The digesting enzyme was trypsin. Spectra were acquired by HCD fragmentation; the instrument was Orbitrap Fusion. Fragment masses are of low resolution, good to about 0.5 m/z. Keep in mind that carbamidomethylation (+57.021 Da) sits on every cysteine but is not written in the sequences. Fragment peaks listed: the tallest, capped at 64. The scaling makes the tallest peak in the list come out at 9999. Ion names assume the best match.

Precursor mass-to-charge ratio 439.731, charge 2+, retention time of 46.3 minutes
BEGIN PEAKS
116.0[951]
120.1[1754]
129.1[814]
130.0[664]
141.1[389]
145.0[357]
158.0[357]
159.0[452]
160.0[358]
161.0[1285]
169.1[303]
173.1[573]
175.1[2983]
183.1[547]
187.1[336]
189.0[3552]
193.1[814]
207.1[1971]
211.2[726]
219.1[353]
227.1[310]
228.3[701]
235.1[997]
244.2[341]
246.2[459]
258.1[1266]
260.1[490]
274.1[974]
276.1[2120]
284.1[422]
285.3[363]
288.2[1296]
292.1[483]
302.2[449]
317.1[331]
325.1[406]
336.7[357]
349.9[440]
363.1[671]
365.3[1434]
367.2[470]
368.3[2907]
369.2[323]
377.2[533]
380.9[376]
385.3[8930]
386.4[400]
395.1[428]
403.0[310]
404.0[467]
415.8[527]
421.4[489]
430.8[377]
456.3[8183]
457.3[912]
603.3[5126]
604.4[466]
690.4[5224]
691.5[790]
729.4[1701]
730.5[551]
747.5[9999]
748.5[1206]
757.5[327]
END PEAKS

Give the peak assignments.
  175.1 y1
  288.2 y2
  385.3 y3
  456.3 y4
  603.3 y5
  690.4 y6
  747.5 y7
  189.0 b2
  276.1 b3
  367.2 y3-H2O
  368.3 y3-NH3
  729.4 y7-H2O
  365.3 y7-H2O²⁺
  258.1 b3-H2O
  161.0 a2
  395.1 a4
  120.1 immonium F
  369.2 y3-NH3 isotope
  386.4 y3 isotope
  457.3 y4 isotope
  604.4 y5 isotope
  691.5 y6 isotope
  730.5 y7-H2O isotope
  748.5 y7 isotope

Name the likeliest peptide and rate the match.
MGSFAPIR (prob. 0.99)

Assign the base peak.
m/z 747.5 is labelled y7, which refers to the last 7 residues (GSFAPIR), charge 1+.

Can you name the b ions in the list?
b2 and b3.